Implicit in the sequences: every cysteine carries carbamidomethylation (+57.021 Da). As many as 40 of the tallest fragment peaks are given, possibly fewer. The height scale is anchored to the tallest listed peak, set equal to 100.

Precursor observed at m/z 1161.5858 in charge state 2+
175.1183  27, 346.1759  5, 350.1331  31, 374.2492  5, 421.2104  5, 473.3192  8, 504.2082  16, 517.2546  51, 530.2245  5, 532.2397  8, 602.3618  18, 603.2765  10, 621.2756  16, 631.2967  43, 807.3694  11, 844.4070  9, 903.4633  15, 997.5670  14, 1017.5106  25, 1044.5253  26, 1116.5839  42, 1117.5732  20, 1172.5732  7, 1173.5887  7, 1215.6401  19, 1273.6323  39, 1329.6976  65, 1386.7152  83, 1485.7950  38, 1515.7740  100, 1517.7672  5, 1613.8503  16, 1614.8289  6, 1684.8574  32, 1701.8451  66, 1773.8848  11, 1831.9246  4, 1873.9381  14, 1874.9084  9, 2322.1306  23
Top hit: GVGYNFAQVLTQSLNVNPNMR
Probability correct: 99%
Mods: none
Molecular formula: C101H160N30O31S
Monoisotopic mass: 2321.1586 Da
Mass error: -0.7 ppm
Matched intensity: 39%
Backbone bonds with an ion: 12 of 20
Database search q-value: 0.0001
Protein match: Small ribosomal subunit protein uS13 (rps13p, A0A060HPB0)
Position in protein: 32-52
Protein's organism: Nitrososphaera viennensis
Observed mass: 2321.157 Da
Order not shown by the fragments: G1-N5, S13-L14, N15-V16, P18-M20
Annotation: y1 at 175.1183; y4 at 517.2546; y5 at 631.2967; y7 at 844.4070; y9 at 1044.5253; y10 at 1172.5732; y11 at 1273.6323; y12 at 1386.7152; y13 at 1485.7950; y14 at 1613.8503; y15 at 1684.8574; y16 at 1831.9246

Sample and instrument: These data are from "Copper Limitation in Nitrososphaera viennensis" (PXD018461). Sample origin: Nitrososphaera viennensis EN76. The sample: strain: EN76; material: cells; treatment: copper limitation (TETA chelator); time: 13 days; extract: TRIzol protein extract. Digestion protease: trypsin. Acquisition instrument: Q Exactive Plus. Note that fragments of known charge are reported as if singly charged.